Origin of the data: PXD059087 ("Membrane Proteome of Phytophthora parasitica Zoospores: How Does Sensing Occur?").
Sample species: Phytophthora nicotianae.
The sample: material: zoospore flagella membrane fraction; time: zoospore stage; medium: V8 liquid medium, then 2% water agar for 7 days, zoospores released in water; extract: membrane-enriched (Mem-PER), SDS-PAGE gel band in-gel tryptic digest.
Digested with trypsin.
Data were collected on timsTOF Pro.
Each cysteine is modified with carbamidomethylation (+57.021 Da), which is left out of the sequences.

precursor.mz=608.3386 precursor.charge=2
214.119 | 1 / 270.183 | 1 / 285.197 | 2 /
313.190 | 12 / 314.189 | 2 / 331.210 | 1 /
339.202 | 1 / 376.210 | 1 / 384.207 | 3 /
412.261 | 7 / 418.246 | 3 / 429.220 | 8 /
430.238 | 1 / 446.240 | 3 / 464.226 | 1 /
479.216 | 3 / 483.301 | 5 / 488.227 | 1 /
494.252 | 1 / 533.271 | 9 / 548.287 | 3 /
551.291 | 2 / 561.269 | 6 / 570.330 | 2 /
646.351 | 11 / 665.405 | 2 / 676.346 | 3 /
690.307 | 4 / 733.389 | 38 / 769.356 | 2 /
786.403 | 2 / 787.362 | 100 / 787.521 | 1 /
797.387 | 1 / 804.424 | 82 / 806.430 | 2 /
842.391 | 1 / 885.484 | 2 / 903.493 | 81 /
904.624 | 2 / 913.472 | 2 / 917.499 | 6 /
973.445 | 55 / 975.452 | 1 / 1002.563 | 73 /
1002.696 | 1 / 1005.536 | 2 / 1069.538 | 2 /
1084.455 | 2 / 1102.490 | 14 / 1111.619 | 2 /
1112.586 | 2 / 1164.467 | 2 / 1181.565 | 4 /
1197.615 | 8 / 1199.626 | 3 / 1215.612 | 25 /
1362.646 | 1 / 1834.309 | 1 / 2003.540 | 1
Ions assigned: 214.12 b2 | 270.18 internal VVA | 285.20 a3 | 313.19 b3 | 314.19 y3-NH3 | 331.21 y3 | 412.26 b4 | 418.25 y4 | 483.30 b5 | 533.27 y5 | 570.33 b6 | 646.35 y6 | 665.41 b7-H2O | 733.39 y7 | 786.40 y8-H2O | 804.42 y8 | 885.48 b9 | 903.49 y9 | 1002.56 y10
Sequence: NVVVASIDSGVR
Reliability: confident
Modifications: none; Precursor neutral mass: 1214.663 Da